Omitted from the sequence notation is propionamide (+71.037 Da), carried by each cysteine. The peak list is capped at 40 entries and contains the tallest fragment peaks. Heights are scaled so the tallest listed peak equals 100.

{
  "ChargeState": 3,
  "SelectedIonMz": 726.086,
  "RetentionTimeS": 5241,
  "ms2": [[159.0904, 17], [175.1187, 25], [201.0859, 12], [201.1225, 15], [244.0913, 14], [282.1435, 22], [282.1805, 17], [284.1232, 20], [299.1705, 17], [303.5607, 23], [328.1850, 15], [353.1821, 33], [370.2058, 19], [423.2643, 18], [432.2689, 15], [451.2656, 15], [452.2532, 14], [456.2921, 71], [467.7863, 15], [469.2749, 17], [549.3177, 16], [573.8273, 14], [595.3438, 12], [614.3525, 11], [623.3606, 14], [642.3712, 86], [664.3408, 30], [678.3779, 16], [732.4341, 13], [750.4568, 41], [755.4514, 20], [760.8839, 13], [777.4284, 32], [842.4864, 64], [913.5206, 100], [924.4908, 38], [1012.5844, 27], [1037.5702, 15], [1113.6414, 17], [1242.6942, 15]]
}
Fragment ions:
y1 175.1187
y4 456.2921
y5 642.3712
y6 755.4514
y7 842.4864
y8 913.5206
y9 1012.5844
y10 1113.6414
y11 1242.6942
b3 299.1705
b4 370.2058
b5 469.2749
b8 750.4568
b3-NH3 282.1435
b4-NH3 353.1821
b5-H2O 451.2656
b5-NH3 452.2532
b8-H2O 732.4341
int(AE) 201.0859
int(TV) 201.1225
int(PLA) 282.1805
int(PLALAE) 595.3438
W immonium 159.0904
Peptide candidates:
#1 QAVAVPLALAETVASLWPALR (prob. 0.99)
Modified residues: none
Molecular formula: C101H166N26O27
Calculated monoisotopic mass: 2175.2416 Da
Bonds covered: 13 of 20
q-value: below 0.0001
Source protein: Formimidoyltransferase-cyclodeaminase (FTCD, A0A3Q1MBB6)
Protein positions: 530-550
Residues whose order the peaks leave open: Q1-V3, P6-A8, L9-A10, P18-L20

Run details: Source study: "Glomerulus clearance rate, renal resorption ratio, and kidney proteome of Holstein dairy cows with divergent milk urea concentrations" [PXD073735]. organism=Bos taurus. Conditions of this sample: strain: German Holstein; material: kidney cortex and medulla; medium: total mixed ration, 15% crude protein. Proteolytic enzyme: trypsin. The instrument was Q Exactive HF.